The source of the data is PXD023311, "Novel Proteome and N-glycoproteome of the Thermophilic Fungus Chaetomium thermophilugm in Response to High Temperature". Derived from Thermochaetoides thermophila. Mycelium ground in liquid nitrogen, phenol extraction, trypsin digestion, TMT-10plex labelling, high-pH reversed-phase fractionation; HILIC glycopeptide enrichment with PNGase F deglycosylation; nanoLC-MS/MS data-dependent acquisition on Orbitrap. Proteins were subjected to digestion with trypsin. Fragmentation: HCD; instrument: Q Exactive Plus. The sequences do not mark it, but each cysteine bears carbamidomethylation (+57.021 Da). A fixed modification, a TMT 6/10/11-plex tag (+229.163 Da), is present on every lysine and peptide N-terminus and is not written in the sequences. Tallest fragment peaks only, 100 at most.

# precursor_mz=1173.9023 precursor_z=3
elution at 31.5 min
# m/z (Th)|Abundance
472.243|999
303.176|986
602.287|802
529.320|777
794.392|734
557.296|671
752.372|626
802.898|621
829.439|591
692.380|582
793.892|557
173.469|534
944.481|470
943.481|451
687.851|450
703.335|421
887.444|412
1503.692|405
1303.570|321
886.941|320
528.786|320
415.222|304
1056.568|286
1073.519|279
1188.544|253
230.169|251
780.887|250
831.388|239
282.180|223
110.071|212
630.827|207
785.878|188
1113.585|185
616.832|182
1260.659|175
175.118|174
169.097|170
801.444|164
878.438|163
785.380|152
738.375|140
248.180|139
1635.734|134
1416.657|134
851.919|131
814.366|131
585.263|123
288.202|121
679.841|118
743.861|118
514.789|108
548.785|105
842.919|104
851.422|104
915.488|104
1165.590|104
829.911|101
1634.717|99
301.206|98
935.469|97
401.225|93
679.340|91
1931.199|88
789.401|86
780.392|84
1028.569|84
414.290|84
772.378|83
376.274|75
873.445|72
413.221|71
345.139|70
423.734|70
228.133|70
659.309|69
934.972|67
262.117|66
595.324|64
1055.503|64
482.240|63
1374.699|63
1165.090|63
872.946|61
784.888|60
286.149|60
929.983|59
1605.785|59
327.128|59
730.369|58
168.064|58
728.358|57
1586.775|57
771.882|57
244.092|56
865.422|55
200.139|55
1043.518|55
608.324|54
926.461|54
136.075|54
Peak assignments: y1 +R = 175.118, y2 +Q = 303.176, y5 +PSD = 602.287, y6 +T = 703.335, y7 +Q = 831.388, y8 +L = 944.481, y9 +E = 1073.519, y10 +D = 1188.544, y11 +D = 1303.570, y12 +I = 1416.657, y13 +S = 1503.692, y14 +M = 1634.717, b1 +A = 301.206, b2 +I = 414.290, b3 +D = 529.320, b4 +Y = 692.380, b5 +H = 829.439, b5++ = 415.222, b6 +N = 943.481, b6++ = 472.243, b7 +L = 1056.568, b7++ = 528.786, b8 +G = 1113.585, b8++ = 557.296, b9 +F = 1260.659, b9++ = 630.827, b10 +N = 1374.699, b10++ = 687.851, b11++ +E = 752.372, b12++ +T = 802.898, b13++ +P = 851.422, b14++ +A = 886.941, y2-NH3 = 286.149, y5-NH3 = 585.263, y7-NH3 = 814.366, y9-H2O = 1055.503, b6-NH3 = 926.461, b8-NH3++ = 548.785, b10-NH3++ = 679.340, b11-NH3++ = 743.861, b12-H2O = 1586.775, b12-H2O++ = 793.892, b15-NH3++ = 934.972, b17-H2O++ = 1043.518, a5 = 801.444, a6 = 915.488, a7 = 1028.569, internal-PA = 169.097, internal-NL-CO = 200.139, internal-NL = 228.133, internal-NE = 244.092, internal-FN = 262.117, internal-PAL = 282.180, internal-NET-H2O = 327.128, internal-NET = 345.139, internal-PALM = 413.221, immonium H = 110.071, immonium Y = 136.075, intact tag = 230.169, b10-NH3++ isotope = 679.841, b12-H2O++ isotope = 794.392, b13++ isotope = 851.919, b14++ isotope = 887.444, b15-NH3++ isotope = 935.469, y14 isotope = 1635.734
Peptide: AIDYHNLGFNETPALMSIDDELQTPSDQR
Posterior probability: 99%
Also possible: none in contention
PTMs: only the fixed ones
Elemental formula: C149[13C]4H236N39[15N]O53S
Protein match: Pyrimidine-specific carbamoyl phosphate synthase-aspartate carbamoyl transferase (CTHT_0032600, G0S583)
Protein's organism: Chaetomium thermophilum
Neutral mass: 3518.685 Da